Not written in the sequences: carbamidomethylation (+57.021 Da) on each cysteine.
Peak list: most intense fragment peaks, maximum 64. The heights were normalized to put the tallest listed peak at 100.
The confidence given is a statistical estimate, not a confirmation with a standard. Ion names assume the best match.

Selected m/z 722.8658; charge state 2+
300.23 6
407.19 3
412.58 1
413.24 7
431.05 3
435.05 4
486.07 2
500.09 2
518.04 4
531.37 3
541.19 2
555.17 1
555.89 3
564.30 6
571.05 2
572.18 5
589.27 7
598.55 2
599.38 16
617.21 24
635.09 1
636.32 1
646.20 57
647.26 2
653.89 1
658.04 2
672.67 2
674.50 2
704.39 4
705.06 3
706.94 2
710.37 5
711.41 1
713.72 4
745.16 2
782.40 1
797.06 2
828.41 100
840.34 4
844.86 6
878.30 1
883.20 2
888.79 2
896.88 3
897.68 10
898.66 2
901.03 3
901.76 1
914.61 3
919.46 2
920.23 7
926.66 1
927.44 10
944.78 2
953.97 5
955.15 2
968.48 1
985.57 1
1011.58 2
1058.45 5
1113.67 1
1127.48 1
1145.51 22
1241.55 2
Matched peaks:
* 531.37 = y7
* 828.41 = y10 +PAE
* 927.44 = y11 +V
* 1058.45 = y12 +M
* 1145.51 = y13 +S
* 300.23 = b2 +LW
* 617.21 = b5 +SMV
* 1241.55 = b13
* 564.30 = y13-H2O²⁺
* 500.09 = b4-H2O
* 599.38 = b5-H2O
* 589.27 = a5
* 713.72 = precursor-H2O²⁺
Candidates, best first: {"LWSMVPAEAGAGAGK": "99%"}
Mods: none | Molecular formula: C64H101N17O19S | Theoretical neutral mass: 1443.7180 Da | Share of listed intensity explained: 53% | Protein match: Os02g0175600 protein (Os02g0175600, Q6EUQ7) | Residues: 78-92 | Species: Oryza sativa | Neutral mass: 1443.717 Da | Order not fixed by the main ion series: L1-W2, P6-E8, A9-A13, G14-K15

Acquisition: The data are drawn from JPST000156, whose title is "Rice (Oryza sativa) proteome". Organism of origin: Oryza sativa. Experimental condition: material: undifferentiated cultured cells; extract: tryptic digest. The protease used was trypsin. Instrument of acquisition: LTQ Orbitrap. Fragment tolerance: 0.5 m/z.